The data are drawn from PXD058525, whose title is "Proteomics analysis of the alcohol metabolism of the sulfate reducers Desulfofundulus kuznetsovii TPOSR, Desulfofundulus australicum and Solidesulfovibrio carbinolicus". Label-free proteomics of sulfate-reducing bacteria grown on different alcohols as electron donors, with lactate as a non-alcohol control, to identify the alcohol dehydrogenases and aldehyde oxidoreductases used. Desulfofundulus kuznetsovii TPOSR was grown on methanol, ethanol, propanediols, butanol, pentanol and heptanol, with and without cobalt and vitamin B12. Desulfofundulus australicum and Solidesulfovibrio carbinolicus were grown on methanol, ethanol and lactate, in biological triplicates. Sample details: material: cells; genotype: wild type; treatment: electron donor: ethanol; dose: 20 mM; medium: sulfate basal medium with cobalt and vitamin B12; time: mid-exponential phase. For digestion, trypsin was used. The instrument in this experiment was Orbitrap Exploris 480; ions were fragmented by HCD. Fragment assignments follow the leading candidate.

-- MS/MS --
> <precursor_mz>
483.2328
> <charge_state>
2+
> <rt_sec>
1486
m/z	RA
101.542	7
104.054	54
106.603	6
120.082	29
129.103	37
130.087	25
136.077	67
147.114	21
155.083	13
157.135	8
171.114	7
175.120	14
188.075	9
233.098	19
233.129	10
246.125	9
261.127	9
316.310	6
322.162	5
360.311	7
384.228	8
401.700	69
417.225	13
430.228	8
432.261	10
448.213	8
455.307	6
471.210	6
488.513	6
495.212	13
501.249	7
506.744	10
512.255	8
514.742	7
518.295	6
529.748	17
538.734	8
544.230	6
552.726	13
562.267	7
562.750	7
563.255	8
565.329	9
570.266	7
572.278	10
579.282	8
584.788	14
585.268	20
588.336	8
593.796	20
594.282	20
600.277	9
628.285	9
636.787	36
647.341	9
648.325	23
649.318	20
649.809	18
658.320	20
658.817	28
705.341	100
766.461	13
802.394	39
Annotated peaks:
- 175.120: y(1) +R
- 501.249: y(3) +YY
- 648.325: y(4) +F
- 705.341: y(5) +G
- 802.394: y(6) +P
- 401.700: y(6) 2+
- 261.127: b(2) +YP
- 628.285: b(5) +GFY
- 233.129: a(2)
- 120.082: imm(F)
- 136.077: imm(Y)
Assignment: YPGFYYR
Confidence: firm, 99%
Formula: C49H60N10O11
Calculated mass: 964.4443 Da
Precursor error: +7.0 ppm
Explained intensity: 36%
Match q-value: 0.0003
Protein match: Adenylyl-sulfate reductase subunit alpha (aprA, A0A4P6HRV0)
Observed mass: 964.451 Da
Stretches of unproven order: none